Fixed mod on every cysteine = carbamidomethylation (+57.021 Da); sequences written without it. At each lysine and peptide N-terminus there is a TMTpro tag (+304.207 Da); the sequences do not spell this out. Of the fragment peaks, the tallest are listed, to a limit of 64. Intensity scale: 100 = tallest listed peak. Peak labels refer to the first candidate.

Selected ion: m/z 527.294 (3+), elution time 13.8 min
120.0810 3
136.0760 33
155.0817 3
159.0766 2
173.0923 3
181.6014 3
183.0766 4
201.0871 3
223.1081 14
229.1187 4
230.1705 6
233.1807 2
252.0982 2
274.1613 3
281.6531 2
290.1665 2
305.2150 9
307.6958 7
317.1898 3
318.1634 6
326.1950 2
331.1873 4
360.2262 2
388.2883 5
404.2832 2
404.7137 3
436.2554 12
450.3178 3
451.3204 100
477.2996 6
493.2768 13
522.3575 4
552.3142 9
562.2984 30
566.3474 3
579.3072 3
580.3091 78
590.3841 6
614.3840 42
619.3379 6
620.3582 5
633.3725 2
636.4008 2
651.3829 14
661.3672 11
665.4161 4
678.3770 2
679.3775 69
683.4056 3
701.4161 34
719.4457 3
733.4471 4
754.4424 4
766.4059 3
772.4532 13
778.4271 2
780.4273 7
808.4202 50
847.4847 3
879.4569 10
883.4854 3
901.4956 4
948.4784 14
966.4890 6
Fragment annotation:
- y1, 451.3204
- y2, 614.3840
- y2++, 307.6958
- y3, 701.4161
- y4, 772.4532
- y5, 901.4956
- b1, 436.2554
- b2, 493.2768
- b3, 580.3091
- b4, 679.3775
- b5, 808.4202
- b6, 879.4569
- b7, 966.4890
- y3-H2O, 683.4056
- y4-H2O, 754.4424
- y5-H2O, 883.4854
- b3-H2O, 562.2984
- b4-H2O, 661.3672
- b7-H2O, 948.4784
- a3, 552.3142
- a4, 651.3829
- a5, 780.4273
- internal AS, 159.0766
- internal EA-CO, 173.0923
- internal EA-H2O, 183.0766
- internal EA, 201.0871
- internal VE, 229.1187
- imm(Y), 136.0760
- intact tag, 305.2150
Sequence: MGSVEASYK (confidence 99%)
Modifications: only the fixed ones | Chemical formula: C57[13C]14H116N12[15N]4O21S | Bond coverage: 8 of 8

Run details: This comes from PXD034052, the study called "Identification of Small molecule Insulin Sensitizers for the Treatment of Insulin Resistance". Species: Mus musculus. Enzyme: trypsin. MS instrument: Orbitrap Eclipse | fragmentation: HCD.